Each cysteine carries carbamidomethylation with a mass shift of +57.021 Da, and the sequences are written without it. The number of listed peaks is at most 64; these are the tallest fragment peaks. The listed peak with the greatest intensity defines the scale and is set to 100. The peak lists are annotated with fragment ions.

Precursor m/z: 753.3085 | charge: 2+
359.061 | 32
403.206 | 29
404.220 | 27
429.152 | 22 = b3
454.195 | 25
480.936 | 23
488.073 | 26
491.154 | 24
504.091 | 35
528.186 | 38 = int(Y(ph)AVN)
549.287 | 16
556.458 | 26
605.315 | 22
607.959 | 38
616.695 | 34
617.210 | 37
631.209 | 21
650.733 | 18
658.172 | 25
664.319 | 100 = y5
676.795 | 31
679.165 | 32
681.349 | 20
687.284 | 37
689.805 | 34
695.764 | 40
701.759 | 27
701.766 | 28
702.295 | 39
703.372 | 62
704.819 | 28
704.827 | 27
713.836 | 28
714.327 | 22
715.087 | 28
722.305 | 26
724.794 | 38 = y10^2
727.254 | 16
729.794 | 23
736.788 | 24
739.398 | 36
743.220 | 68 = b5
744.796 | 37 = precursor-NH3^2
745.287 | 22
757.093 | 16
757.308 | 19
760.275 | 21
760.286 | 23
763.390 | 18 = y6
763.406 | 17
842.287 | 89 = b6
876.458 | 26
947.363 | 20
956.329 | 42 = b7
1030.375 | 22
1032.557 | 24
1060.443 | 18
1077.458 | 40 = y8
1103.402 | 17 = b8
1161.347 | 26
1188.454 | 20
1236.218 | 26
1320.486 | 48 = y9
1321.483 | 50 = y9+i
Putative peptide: GKY(ph)Y(ph)AVNFPMR
Confidence: 99%
Modifications: phosphorylation on Y3 and phosphorylation on Y4
Monoisotopic mass: 1504.5975 Da
Error: +3.3 ppm
Intensity explained: 31%
Bonds covered: 7 of 10
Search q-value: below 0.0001
From protein: Histone deacetylase 2 (HDAC2, Q92769)
Protein positions: 220-230
Protein's organism: Homo sapiens
Measured neutral mass: 1504.602 Da
Order not fixed by the main ion series: Y4-A5, P9-R11

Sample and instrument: The sample comes from Homo sapiens. Sample conditions: strain: HEK293T; material: cell lysate; extract: TiO2 phosphopeptide enrichment. Cleavage enzyme: trypsin.